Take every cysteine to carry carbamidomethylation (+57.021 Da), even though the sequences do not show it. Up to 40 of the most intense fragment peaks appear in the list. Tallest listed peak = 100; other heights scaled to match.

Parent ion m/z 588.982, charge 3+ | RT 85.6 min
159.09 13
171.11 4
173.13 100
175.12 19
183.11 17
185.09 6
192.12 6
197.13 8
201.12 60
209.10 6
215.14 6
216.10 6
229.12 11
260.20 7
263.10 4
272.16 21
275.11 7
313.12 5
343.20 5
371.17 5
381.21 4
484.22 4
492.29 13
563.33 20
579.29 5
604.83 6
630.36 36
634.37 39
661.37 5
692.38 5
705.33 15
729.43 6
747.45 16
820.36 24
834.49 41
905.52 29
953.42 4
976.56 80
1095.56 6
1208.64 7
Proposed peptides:
  LDNTLLDNHVPSWLK, very high
Mods: none; Formula: C80H125N21O24; Bonds covered: 7 of 14; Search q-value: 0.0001; From protein: Uncharacterized protein (CHLRE_16g657350v5, A8J8I4); Protein positions: 182-196; Species: Chlamydomonas reinhardtii; Measured neutral mass: 1763.924 Da; Residues whose order the peaks leave open: L1-D2, N3-T4, D7-H9, P11-W13, L14-K15
Fragment ions: 159.09 is imm W; 201.12 is a2; 229.12 is b2; 260.20 is y2; 371.17 is int PSW; 604.83 is y10^2; 630.36 is y5; 661.37 is y11^2; 729.43 is y6; 1095.56 is y9; 1208.64 is y10
Probable co-eluting peptide: TVAASLAAGLFR (2+), giving 175.12 is y1; 272.16 is b3; 343.20 is b4; 492.29 is y4; 563.33 is y5; 634.37 is y6; 747.45 is y7; 834.49 is y8; 905.52 is y9; 976.56 is y10

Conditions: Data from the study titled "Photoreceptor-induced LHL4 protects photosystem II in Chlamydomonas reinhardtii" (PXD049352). Organism(s): Chlamydomonas reinhardtii. The peptides result from digestion with trypsin. Mass spectrometer used: Orbitrap Exploris 480.